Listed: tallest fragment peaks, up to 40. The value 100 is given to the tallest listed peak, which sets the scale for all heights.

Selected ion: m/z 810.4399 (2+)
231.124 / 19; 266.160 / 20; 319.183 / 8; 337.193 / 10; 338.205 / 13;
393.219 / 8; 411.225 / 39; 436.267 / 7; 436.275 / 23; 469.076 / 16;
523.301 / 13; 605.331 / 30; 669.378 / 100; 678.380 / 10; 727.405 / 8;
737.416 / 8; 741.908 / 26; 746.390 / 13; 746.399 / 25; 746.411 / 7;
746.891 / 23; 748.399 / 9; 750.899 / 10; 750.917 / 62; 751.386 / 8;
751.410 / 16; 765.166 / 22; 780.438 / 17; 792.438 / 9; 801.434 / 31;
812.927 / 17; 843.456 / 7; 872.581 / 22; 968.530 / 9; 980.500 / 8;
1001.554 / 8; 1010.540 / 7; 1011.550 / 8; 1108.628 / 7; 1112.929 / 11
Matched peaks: 411.225 -> y(3); 968.530 -> y(9); 746.390 -> y(14)^2; 266.160 -> b(2); 337.193 -> b(3); 436.267 -> b(4); 523.301 -> b(5); 1108.628 -> b(11); 605.331 -> b(12)^2; 669.378 -> b(13)^2; 750.917 -> b(14)^2; 393.219 -> y(3)-18; 319.183 -> b(3)-18; 741.908 -> b(14)-18^2; 801.434 -> prec-18^2; 746.891 -> y(14)^2 isotope
Interpretation: KHAVSEGTKAVTKYT (firm)
PTMs: none
Precursor error: -1.6 ppm
Share of listed intensity explained: 57%
Cleavages seen: 10 of 14
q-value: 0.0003
Precursor neutral mass: 1618.865 Da
Order taken from the database: G7-V11

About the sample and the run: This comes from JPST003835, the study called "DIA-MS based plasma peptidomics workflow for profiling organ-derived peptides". The analysed material came from Mus musculus. The sample: material: kidney; extract: endogenous peptide extract. No protease digestion was performed before the peptides were measured. Spectra were acquired on timsTOF HT.